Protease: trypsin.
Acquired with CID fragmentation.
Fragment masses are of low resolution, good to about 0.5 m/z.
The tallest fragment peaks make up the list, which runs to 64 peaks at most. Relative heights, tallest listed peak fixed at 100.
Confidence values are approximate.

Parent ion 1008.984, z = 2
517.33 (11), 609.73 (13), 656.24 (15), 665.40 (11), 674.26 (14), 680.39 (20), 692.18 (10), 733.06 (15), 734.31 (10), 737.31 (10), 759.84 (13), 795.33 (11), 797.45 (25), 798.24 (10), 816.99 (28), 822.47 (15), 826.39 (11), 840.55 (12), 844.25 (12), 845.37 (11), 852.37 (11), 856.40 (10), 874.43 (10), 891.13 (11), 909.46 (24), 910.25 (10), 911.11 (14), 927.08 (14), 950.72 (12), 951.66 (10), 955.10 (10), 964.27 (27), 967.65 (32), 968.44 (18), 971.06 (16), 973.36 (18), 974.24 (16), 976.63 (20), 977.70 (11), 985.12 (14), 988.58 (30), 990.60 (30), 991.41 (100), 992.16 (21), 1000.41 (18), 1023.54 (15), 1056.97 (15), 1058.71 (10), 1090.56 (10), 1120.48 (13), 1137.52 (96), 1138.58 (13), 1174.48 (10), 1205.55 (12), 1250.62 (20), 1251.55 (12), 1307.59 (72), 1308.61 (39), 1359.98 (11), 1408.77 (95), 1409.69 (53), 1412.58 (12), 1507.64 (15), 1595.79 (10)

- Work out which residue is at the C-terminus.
  Arginine, written R.

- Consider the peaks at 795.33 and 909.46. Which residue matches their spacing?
  Observed 114.13, residue mass 114.04, matched to asparagine (N).

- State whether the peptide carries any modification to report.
  None to report.

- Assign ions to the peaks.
  517.33 → y_4
680.39 → y_5 +Y
795.33 → y_6 +D
909.46 → y_7 +N
1023.54 → y_8 +N
1137.52 → y_9 +N
1250.62 → y_10 +L
1307.59 → y_11 +G
1408.77 → y_12 +T
1507.64 → y_13 +V
1120.48 → y_9-NH3
1090.56 → b_11-H2O
1205.55 → b_12-NH3
1138.58 → y_9 M+1
1251.55 → y_10 M+1
1308.61 → y_11 M+1
1409.69 → y_12 M+1

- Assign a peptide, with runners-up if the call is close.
  * FSSTSVTGLNNNDYQITR (99%)

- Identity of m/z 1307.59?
  The peak at m/z 1307.59 is y_11: the last 11 residues (GLNNNDYQITR), charge 1+.

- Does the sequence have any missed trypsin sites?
  Zero missed sites.